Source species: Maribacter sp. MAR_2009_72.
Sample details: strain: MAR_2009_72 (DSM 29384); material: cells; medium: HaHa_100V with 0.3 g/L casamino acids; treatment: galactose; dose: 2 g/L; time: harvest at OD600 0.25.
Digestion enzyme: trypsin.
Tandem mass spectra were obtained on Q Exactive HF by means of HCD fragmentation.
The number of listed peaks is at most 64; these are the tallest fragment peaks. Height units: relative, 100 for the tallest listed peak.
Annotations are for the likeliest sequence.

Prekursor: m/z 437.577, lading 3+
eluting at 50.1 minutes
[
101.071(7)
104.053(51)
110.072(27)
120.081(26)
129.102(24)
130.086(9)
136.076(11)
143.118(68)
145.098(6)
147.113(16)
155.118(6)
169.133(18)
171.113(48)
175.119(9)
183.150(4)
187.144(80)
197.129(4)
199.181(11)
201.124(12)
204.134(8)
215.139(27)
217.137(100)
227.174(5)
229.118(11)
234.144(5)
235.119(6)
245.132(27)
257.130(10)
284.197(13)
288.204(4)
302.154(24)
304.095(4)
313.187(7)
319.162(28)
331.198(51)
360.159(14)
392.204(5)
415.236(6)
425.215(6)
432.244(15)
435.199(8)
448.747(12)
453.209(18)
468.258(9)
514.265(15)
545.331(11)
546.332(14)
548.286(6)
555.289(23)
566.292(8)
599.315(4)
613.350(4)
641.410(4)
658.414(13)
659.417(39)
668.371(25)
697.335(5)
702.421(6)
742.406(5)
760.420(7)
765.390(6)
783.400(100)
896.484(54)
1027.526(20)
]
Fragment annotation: {"y1 +K": 147.11, "y2 +S": 234.14, "y3 +P": 331.20, "y4 +H": 468.26, "y5 +S": 555.29, "y6 +I": 668.37, "y7 +D": 783.40, "y7(2+)": 392.20, "y8 +I": 896.48, "y8(2+)": 448.75, "y9 +M": 1027.53, "y9(2+)": 514.27, "y11(2+) +GI": 599.32, "b2 +LG": 171.11, "b3 +I": 284.20, "b4 +M": 415.24, "y1-H2O": 129.10, "y1-NH3": 130.09, "y3-H2O": 313.19, "y7-H2O": 765.39, "a2": 143.12, "internal IS": 201.12, "internal IM-CO": 217.14, "internal ID": 229.12, "internal HP": 235.12, "internal IM": 245.13, "internal GIM": 302.15, "internal MID": 360.16, "internal DISH": 453.21, "imm M": 104.05, "imm H": 110.07}
Peptide: LGIMIDISHPSK
Confidence in the match: 0.99
Not ruled out: nothing close
Modifications: none
Formula: C58H99N15O17S
Explained intensity: 66%
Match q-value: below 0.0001
Order not shown by the fragments: none